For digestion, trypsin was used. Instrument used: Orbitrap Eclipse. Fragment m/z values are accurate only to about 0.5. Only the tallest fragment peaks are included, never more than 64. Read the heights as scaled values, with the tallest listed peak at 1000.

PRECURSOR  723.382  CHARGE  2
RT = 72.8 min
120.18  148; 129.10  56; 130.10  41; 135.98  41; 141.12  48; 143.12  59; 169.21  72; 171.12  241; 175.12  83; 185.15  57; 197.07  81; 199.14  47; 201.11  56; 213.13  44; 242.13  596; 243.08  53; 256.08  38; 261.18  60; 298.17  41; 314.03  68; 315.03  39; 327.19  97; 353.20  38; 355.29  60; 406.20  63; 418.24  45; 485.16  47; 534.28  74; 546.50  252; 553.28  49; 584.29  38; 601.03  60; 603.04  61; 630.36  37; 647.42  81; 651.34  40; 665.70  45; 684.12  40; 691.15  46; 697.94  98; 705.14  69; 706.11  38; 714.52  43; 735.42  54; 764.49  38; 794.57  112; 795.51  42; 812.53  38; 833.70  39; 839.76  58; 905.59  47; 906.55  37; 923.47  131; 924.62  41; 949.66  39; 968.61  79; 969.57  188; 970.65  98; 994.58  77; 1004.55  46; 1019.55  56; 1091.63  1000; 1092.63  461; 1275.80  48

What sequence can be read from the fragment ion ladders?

The precursor, m/z 723.382 with charge state 2+, has neutral mass 1444.749 Da.

The y ladder begins at 19.018 (water plus a proton) and is read from the C-terminus:
y1 175.12: +156.10 = R
y3 406.20: +231.08 = a gap that fits A + C(+57.02) (order open)
y4 534.28: +128.08 = K/Q
y5 647.42: +113.14 = L/I
y6 794.57: +147.15 = F
y7 923.47: +128.90 = E
y8 994.58: +71.11 = A
y9 1091.63: +97.05 = P
y11 1275.80: +184.17 = a gap that fits A + L/I, or P + S (order open)
Last y ion to MH+: 169.96 = a gap that fits A + V, or G + L/I (order open)

The b-ion series, read from the N-terminus, with a start of 1.007 (one proton):
b2 171.12: +170.11 = a gap that fits A + V, or G + L/I (order open)
b3 242.13: +71.01 = A
b4 355.29: +113.16 = L/I

Result: [gap 170.11]ALPAEFL(K/Q)[gap 231.08]R, incomplete where a mass is shown. I and L are not distinguished.

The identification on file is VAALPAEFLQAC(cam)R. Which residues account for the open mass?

170.11 Da is VA, whose residues add up to 170.106.
231.08 Da is AC(cam), whose residues add up to 231.068.
Its calculated mass is 1444.750 Da, and the precursor gives 1444.749.

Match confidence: very high
Fragment assignments: 120.18 [immonium F]; 143.12 [a2]; 171.12 [b2]; 175.12 [y1]; 242.13 [b3]; 327.19 [a4]; 355.29 [b4]; 406.20 [y3]; 534.28 [y4]; 546.50 [y9^2]; 630.36 [y5-NH3]; 647.42 [y5]; 714.52 [precursor-H2O^2]; 794.57 [y6]; 795.51 [y6 13C]; 923.47 [y7]; 924.62 [y7 13C]; 994.58 [y8]; 1091.63 [y9]; 1092.63 [y9 13C]; 1275.80 [y11]